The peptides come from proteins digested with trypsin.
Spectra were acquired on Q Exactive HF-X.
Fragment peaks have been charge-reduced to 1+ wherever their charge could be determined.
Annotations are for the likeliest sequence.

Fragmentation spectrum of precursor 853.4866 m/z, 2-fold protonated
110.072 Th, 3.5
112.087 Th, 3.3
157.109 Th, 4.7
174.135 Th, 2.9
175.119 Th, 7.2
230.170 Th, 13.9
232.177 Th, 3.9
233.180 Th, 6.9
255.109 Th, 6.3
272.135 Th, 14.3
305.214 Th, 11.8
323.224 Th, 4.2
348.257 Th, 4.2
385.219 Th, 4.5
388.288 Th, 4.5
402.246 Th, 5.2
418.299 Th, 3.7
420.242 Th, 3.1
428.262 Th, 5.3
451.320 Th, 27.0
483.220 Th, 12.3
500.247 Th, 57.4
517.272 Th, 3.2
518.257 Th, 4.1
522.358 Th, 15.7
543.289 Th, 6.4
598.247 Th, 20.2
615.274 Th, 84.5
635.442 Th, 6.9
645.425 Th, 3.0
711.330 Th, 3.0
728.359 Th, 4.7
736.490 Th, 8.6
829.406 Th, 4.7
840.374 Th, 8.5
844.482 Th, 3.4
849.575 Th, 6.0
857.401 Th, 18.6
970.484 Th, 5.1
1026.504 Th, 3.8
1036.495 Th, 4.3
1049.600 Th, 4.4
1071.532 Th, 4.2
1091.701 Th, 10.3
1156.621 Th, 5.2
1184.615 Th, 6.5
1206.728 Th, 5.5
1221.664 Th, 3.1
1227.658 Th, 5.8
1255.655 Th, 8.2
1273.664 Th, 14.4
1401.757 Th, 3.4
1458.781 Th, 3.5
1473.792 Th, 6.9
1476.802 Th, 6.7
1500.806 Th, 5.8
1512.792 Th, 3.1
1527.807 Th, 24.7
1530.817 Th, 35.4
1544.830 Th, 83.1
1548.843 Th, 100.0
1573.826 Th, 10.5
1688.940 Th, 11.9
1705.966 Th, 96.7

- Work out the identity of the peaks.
  - 1705.966: precursor+
- 615.274: b5+
- 500.247: b4+
- 451.320: y1+
- 598.247: b5-NH3+
- 857.401: b7+
- 522.358: y2+
- 272.135: b2+
- 483.220: b4-NH3+
- 305.214: tag ion
- 1091.701: y7+
- 736.490: y4+
- 840.374: b7-NH3+
- 1255.655: b11+
- 635.442: y3+
- 1184.615: b10+
- 255.109: b2-NH3+
- 849.575: y5+
- 1227.658: a11+
- 1206.728: y8+
- 1156.621: a10+
- 970.484: b8+
- 829.406: a7+
- 728.359: b6+
- 385.219: b3+
- 1071.532: b9+
- 844.482: precursor-H2O++
- 112.087: immonium R-NH3
- 711.330: b6-NH3+

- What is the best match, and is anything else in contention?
  RDIDDLELTLAK[TMTpro] (0.99)